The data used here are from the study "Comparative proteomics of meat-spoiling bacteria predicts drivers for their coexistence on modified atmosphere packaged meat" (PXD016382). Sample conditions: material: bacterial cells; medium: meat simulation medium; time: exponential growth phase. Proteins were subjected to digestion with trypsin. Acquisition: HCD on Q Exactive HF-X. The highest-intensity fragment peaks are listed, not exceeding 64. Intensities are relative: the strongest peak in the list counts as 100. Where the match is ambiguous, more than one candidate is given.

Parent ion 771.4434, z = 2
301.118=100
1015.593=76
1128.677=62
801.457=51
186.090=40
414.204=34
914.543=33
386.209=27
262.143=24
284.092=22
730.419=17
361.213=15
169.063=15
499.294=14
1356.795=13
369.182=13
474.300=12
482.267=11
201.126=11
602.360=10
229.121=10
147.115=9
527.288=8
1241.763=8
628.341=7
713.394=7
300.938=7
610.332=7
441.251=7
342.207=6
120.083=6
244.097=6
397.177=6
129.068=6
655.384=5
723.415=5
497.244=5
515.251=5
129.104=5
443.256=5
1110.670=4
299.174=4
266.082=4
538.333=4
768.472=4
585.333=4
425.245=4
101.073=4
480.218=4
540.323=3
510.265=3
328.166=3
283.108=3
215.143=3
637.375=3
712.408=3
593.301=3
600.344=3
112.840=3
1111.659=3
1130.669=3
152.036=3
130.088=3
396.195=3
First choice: GQDILTLAQQLVDK
Match probability: 0.99
Modifications: none
Formula: C67H116N18O23
Calculated monoisotopic mass: 1540.8461 Da
Share of listed intensity explained: 88%
Cleavages seen: 12 of 13
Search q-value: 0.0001
Protein: Arginine--tRNA ligase (argS, A0A2X0RJB0)
Taxon: Brochothrix thermosphacta
Order not fixed by the main ion series: G1-Q2
Peak labels:
301.118=100 <b3>
1015.593=76 <y9>
1128.677=62 <y10>
801.457=51 <y7>
186.090=40 <b2>
414.204=34 <b4>
914.543=33 <y8>
386.209=27 <a4>
262.143=24 <y2>
284.092=22 <b3-17>
730.419=17 <y6>
361.213=15 <y3>
169.063=15 <b2-17>
499.294=14 <y9-18^2>
1356.795=13 <y12>
369.182=13 <?>
474.300=12 <y4>
482.267=11 <?>
201.126=11 <int DI-28>
602.360=10 <y5>
229.121=10 <int DI>
147.115=9 <y1>
527.288=8 <b5>
1241.763=8 <y11>
628.341=7 <b6>
713.394=7 <y6-17>
300.938=7 <?>
610.332=7 <b6-18>
441.251=7 <int LAQQ>
342.207=6 <int DIL>
120.083=6 <?>
244.097=6 <int QD>
397.177=6 <b4-17>
129.068=6 <?>
655.384=5 <?>
723.415=5 <b7-18>
497.244=5 <?>
515.251=5 <?>
129.104=5 <y1-18>
443.256=5 <int DILT>
1110.670=4 <y10-18>
299.174=4 <?>
266.082=4 <?>
538.333=4 <?>
768.472=4 <?>
585.333=4 <y5-17>
425.245=4 <?>
101.073=4 <immonium Q>
480.218=4 <?>
540.323=3 <?>
510.265=3 <b5-17>
328.166=3 <int AQQ>
283.108=3 <b3-18>
215.143=3 <int LT>
637.375=3 <?>
712.408=3 <y6-18>
593.301=3 <?>
600.344=3 <a6>
112.840=3 <?>
1111.659=3 <y10-17>
1130.669=3 <?>
152.036=3 <?>
130.088=3 <y1-17>
396.195=3 <b4-18>